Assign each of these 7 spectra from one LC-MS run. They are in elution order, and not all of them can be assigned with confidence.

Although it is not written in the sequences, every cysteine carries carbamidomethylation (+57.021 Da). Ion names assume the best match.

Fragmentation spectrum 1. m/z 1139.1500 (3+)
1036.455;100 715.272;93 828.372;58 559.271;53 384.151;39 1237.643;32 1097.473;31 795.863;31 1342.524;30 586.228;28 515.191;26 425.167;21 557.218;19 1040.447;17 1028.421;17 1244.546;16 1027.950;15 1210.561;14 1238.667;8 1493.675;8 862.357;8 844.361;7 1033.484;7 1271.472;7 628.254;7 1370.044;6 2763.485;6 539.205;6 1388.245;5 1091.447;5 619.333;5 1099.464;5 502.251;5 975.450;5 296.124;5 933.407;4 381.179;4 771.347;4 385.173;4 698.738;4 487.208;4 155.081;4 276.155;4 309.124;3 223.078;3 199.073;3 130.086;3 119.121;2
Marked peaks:
1036.455	y21++
828.372	y8
559.271	y5
1097.473	y11
795.863	y16++
425.167	internal PPDD
557.218	internal PSEAGD
1040.447	y10
1027.950	y21-NH3++
1210.561	y12
1493.675	y15
539.205	internal PDGPDG
502.251	y4
381.179	internal DAPP
771.347	y7
385.173	internal AEPS
155.081	internal GP
276.155	y2
130.086	y1-NH3
Likeliest peptide: (+42.01)-GGGGDMAEPSEAGDAPPDDGPPGELGPDGPDGPEEK, 90%
Mods: acetylation on the N-terminus
Calculated monoisotopic mass: 3414.3954 Da
Mass error: +9.6 ppm
Explained intensity: 51%
Source protein: U1 small nuclear ribonucleoprotein 70 kDa (SNRNP70, P08621)

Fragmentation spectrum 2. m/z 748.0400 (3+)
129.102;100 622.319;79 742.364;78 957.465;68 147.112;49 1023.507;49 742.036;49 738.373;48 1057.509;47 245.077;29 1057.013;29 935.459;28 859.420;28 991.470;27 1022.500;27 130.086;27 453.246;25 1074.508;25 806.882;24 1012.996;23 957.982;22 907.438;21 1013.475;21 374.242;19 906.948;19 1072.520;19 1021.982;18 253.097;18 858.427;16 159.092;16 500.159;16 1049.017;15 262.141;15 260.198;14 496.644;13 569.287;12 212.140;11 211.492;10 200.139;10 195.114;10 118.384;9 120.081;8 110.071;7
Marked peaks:
129.102	y1-H2O
742.364	y12++
957.465	y16++
147.112	y1
742.036	prec-H2O+++
738.373	b13-H2O++
1057.509	y18++
130.086	y1-NH3
453.246	y7++
806.882	y13++
1012.996	y17-H2O++
1013.475	y17-NH3++
374.242	y3
906.948	y15++
1021.982	y17++
260.198	y2
569.287	y5-NH3
200.139	b2
120.081	F immonium
Likeliest peptide: KAQ(+0.98)TSLESQFTDRYPDNLK, 75%; alternatively KAQTSLESQFTDRYPDNLK isolated at M+1, 20%
Source protein: Thyroid transcription factor 1-associated protein 26 (CCDC59, Q9P031)

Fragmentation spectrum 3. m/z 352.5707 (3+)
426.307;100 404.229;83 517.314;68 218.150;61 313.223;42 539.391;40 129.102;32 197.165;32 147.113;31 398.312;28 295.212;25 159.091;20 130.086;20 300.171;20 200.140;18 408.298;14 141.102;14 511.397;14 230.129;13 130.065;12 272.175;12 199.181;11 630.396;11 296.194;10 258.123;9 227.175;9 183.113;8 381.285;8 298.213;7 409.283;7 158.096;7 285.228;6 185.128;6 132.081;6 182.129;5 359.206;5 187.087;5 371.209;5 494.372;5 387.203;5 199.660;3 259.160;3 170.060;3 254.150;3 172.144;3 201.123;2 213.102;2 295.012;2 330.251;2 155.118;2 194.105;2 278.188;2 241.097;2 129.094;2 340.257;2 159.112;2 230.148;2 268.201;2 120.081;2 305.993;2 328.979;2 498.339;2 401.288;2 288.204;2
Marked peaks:
426.307	b4
404.229	y3
517.314	y4
218.150	y2
313.223	b3
539.391	b5
129.102	y1-H2O
147.113	y1
398.312	a4
295.212	b3-H2O
159.091	W immonium
130.086	y1-NH3
300.171	internal IW
200.140	b2
408.298	b4-H2O
511.397	a5
230.129	internal WA-CO
272.175	internal IW-CO
199.181	internal LI-CO
630.396	y5
296.194	b3-NH3
258.123	internal WA
227.175	internal LI
183.113	b2-NH3
298.213	internal ALI
409.283	b4-NH3
285.228	a3
185.128	internal AL
182.129	b2-H2O
371.209	internal IWA
387.203	y3-NH3
259.160	y4++
172.144	a2
201.123	y2-NH3
194.105	y3-NH3++
340.257	internal LII
Likeliest peptide: KALIIIWAK, 99%
Mods: none
Calculated monoisotopic mass: 1054.6903 Da
Mass error: -0.0 ppm
Explained intensity: 85%
Source protein: Gem-associated protein 4 (GEMIN4, P57678)

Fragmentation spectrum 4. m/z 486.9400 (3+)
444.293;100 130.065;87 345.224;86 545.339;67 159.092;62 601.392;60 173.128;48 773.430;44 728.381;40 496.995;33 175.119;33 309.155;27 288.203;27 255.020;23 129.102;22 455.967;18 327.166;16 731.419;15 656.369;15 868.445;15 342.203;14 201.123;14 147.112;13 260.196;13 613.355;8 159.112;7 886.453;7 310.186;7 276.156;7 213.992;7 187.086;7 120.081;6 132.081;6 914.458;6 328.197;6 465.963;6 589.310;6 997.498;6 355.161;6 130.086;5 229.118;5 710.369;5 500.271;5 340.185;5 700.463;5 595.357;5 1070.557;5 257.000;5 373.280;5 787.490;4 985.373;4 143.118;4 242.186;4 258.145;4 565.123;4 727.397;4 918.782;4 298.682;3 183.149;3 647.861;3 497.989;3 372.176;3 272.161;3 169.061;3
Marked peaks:
444.293	y4
345.224	y3
545.339	y5
159.092	W immonium
173.128	internal TV-CO
728.381	b6
175.119	y1
288.203	y2
731.419	y6
201.123	internal TV
613.355	b5
914.458	b7
328.197	y3-NH3
997.498	b8-H2O
229.118	internal LD
710.369	b6-H2O
500.271	b4
1070.557	y9-H2O
242.186	b2
258.145	internal TVG
372.176	internal LEQ(+0.98)
Likeliest peptide: KLEQ(+0.98)LDWTVGLR, 90%
Mods: deamidation on Q4
Calculated monoisotopic mass: 1457.7878 Da
Mass error: +7.1 ppm
Explained intensity: 50%
Source protein: Gem-associated protein 4 (GEMIN4, P57678)

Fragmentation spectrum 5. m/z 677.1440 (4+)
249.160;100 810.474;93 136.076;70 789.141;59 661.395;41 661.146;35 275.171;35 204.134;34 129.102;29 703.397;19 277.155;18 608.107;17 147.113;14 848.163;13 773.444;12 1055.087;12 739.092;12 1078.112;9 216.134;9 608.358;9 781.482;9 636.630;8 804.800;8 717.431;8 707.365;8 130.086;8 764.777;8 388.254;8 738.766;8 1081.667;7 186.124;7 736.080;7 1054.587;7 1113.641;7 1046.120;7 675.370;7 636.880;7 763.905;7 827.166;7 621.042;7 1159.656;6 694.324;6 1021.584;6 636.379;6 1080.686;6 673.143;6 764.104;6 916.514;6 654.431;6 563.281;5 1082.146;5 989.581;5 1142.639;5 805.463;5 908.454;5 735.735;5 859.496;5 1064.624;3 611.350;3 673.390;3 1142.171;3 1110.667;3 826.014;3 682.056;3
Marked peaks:
249.160	a2
810.474	y22+++
136.076	Y immonium
661.395	prec-CH4SO++++ isotope
661.146	prec-CH4SO++++
275.171	y3
204.134	y2
129.102	y1-H2O
703.397	b18+++
277.155	b2
608.107	y22++++
147.113	y1
848.163	y23+++
773.444	b20+++
1055.087	b18++ isotope
216.134	internal SK
608.358	y22++++ isotope
636.630	y23++++ isotope
707.365	b12++
130.086	y1-NH3
388.254	y4
738.766	y20+++
186.124	y2-H2O
1054.587	b18++
636.880	y23++++ 2nd isotope
763.905	b13++
1159.656	b20++
636.379	y23++++
1080.686	y10
Likeliest peptide: YISKM(+15.99)FLRGDSVIVVLRNPLIAGK, 99%
Mods: oxidation on M5
Calculated monoisotopic mass: 2704.5462 Da
Mass error: +0.3 ppm
Explained intensity: 71%
Source protein: Small nuclear ribonucleoprotein Sm D2 (SNRPD2, P62316)

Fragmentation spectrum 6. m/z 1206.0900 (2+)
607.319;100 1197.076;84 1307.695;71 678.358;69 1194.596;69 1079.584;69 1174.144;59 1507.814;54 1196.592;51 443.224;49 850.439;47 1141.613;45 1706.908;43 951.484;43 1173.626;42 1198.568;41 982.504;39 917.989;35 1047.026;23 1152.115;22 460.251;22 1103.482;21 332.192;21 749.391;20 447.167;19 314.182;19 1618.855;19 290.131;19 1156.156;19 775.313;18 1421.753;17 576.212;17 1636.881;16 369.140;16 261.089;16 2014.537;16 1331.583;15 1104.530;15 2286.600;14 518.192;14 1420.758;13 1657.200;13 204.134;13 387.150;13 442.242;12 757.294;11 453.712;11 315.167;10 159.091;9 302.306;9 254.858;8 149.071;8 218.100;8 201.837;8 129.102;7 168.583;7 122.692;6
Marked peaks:
607.319	y5
1197.076	prec-NH3++
1307.695	y12
678.358	y6
1194.596	y11
1079.584	y10
1507.814	y14
1196.592	prec-H2O++
443.224	y4-NH3
850.439	y8
1706.908	y16
951.484	y9
1198.568	b10-H2O
982.504	y18++
917.989	y17++
1047.026	y19++
460.251	y4
1103.482	b9
332.192	y3
749.391	y7
447.167	b3
314.182	y3-H2O
1618.855	y15-NH3
290.131	a2
775.313	b6
1421.753	y13 isotope
576.212	b4
369.140	internal EEQ-H2O
261.089	internal ME
1331.583	b11
518.192	internal MEEQ
1420.758	y13
204.134	y2
387.150	internal EEQ
442.242	y4-H2O
757.294	b6-H2O
315.167	y3-NH3
159.091	W immonium
129.102	y1-H2O
Likeliest peptide: WMEEQAQSLIDKTTAAFQQGK isolated at M+1, 90%
Mods: none
Calculated monoisotopic mass: 2409.1635 Da
Explained intensity: 79%
Source protein: U1 small nuclear ribonucleoprotein C (SNRPC, P09234)

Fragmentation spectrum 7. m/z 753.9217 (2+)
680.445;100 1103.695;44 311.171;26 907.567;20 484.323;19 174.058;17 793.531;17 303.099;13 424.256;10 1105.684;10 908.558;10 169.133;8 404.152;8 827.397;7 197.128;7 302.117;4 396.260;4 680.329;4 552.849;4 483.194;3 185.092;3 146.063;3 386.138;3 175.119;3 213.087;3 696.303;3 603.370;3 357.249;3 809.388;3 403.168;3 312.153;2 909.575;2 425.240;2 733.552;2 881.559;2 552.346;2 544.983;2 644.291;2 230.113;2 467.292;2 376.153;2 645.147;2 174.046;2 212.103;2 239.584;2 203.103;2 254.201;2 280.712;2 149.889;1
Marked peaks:
680.445	y6
1103.695	y10
311.171	internal PVN
907.567	y8
484.323	y4
793.531	y7
424.256	internal PVNI
169.133	internal PV-CO
827.397	b7
197.128	internal PV
483.194	b4-H2O
175.119	y1
696.303	b6-H2O
809.388	b7-H2O
552.346	y10++
230.113	internal QT
467.292	y4-NH3
212.103	internal QT-H2O
Likeliest peptide: (+43.01)-MQTPVNIPVPVLR, 90%
Mods: carbamylation on the N-terminus
Calculated monoisotopic mass: 1505.8388 Da
Mass error: -6.6 ppm
Explained intensity: 69%
Source protein: Gem-associated protein 7 (GEMIN7, Q9H840)

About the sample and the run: The sample was prepared from Homo sapiens. The protease here was trypsin. Fragmented using HCD.